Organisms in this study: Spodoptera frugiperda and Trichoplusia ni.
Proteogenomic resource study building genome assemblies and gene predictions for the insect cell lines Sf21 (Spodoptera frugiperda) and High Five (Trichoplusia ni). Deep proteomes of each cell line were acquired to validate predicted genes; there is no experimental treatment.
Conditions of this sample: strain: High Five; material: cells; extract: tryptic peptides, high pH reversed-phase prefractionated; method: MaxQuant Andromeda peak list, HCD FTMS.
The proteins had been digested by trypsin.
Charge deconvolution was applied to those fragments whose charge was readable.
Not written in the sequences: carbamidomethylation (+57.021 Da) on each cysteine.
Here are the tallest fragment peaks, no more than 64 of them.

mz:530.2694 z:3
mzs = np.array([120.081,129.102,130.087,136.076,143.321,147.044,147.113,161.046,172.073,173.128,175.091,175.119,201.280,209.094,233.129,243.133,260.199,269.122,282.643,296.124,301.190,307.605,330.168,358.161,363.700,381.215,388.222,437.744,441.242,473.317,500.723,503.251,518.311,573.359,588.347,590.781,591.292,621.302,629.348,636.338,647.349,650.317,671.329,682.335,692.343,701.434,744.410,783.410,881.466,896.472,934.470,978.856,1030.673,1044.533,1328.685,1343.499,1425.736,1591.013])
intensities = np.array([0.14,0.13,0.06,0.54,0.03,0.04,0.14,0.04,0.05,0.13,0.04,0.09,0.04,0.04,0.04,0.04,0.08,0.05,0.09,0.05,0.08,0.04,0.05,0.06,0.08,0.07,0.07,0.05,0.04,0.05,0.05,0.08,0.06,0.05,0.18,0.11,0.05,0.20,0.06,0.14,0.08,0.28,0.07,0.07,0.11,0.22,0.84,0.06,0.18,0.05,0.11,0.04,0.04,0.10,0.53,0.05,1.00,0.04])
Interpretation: YPGNLYHPELMVR - 0.99
Elemental formula: C73H109N19O19S | Monoisotopic mass: 1587.7868 Da | Mass error: -0.3 ppm | Explained intensity: 54% | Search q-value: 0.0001 | Taxon: Trichoplusia ni | Precursor neutral mass: 1587.786 Da | Stretches of unproven order: N4-L5, L10-V12
Assigned peaks:
imm Y	136.076
int. GN	172.073
y1	175.119
a2	233.129
int. EL	243.133
y6-H2O^2+	363.700
y7^2+	441.242
y4	518.311
y5-H2O	629.348
y10^2+	636.338
y5	647.349
int. PGNLYH	682.335
y6	744.410
y7	881.466
y8	1044.533
y11	1328.685
y12	1425.736